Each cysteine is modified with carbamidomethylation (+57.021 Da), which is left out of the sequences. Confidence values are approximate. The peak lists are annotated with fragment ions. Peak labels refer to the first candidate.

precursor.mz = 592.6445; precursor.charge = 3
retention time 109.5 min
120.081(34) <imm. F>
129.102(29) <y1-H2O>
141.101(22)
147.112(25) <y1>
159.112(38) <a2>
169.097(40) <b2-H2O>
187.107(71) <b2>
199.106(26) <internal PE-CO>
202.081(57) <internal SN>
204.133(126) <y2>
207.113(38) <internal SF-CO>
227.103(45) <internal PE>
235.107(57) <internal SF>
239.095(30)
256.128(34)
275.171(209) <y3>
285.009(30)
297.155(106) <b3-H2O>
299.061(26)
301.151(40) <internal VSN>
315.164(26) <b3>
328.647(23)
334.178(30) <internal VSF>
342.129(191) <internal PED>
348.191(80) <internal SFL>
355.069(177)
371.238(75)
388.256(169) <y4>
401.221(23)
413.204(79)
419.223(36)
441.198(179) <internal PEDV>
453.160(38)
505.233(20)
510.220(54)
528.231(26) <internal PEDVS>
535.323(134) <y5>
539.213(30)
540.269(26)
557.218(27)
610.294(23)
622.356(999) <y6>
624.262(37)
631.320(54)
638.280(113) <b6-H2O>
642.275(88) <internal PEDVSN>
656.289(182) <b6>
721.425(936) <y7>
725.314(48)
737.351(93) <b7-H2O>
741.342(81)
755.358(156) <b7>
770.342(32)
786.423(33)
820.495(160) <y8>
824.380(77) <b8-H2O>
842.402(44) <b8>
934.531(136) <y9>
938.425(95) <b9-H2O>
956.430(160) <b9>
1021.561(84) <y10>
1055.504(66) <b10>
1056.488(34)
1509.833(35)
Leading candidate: VSQPEDVSNVVSFLAGK - 99%
Calculated mass: 1774.9101 Da
Error: +0.9 ppm
Backbone bonds with an ion: 13 of 16
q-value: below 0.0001
Species: Staphylococcus aureus

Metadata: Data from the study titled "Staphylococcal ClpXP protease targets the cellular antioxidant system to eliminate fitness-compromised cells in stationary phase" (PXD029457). Material from Staphylococcus aureus was analysed. Digestion enzyme: trypsin. Data were collected on Orbitrap Fusion Lumos.